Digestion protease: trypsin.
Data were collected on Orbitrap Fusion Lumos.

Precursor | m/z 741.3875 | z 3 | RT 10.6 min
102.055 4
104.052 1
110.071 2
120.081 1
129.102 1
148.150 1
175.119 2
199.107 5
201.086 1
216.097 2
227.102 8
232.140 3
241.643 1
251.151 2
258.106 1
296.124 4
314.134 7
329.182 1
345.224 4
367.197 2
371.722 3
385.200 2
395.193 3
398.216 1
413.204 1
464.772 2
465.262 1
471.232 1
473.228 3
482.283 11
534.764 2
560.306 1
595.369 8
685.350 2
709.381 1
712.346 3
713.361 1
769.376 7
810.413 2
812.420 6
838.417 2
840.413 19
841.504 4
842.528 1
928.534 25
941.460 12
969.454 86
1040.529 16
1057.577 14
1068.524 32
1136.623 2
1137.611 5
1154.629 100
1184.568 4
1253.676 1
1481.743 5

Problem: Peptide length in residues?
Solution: 21 amino acid residues.

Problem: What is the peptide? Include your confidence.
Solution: MGQRPAAGAEVPESVFLHLGR (99%)

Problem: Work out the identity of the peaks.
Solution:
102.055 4 immonium E
104.052 1 immonium M
110.071 2 immonium H
120.081 1 immonium F
129.102 1 ?
148.150 1 ?
175.119 2 y1
199.107 5 int(PE-28)
201.086 1 int(AE)
216.097 2 ?
227.102 8 int(PE)
232.140 3 y2
241.643 1 y4^2
251.151 2 int(LH)
258.106 1 int(GAE)
296.124 4 int(PES-18)
314.134 7 int(PES)
329.182 1 ?
345.224 4 y3
367.197 2 ?
371.722 3 y6^2
385.200 2 ?
395.193 3 ?
398.216 1 int(FLH)
413.204 1 int(VPES)
464.772 2 y8^2
465.262 1 ?
471.232 1 ?
473.228 3 b4
482.283 11 y4
534.764 2 b11^2
560.306 1 ?
595.369 8 y5
685.350 2 ?
709.381 1 ?
712.346 3 ?
713.361 1 ?
769.376 7 b8
810.413 2 ?
812.420 6 a9
838.417 2 ?
840.413 19 b9
841.504 4 y7
842.528 1 ?
928.534 25 y8
941.460 12 a10
969.454 86 b10
1040.529 16 a11
1057.577 14 y9
1068.524 32 b11
1136.623 2 y10-18
1137.611 5 y10-17
1154.629 100 y10
1184.568 4 ?
1253.676 1 ?
1481.743 5 ?

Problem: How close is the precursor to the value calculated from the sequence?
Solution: The error is -0.9 ppm, given a calculated m/z of 741.3881.

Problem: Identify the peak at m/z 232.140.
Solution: The peak at m/z 232.140 belongs to y2, i.e. the last 2 residues (GR), charge 1+.

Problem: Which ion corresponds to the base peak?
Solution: The annotation at m/z 1154.629 is y10, which stands for the last 10 residues (PESVFLHLGR), charge 1+.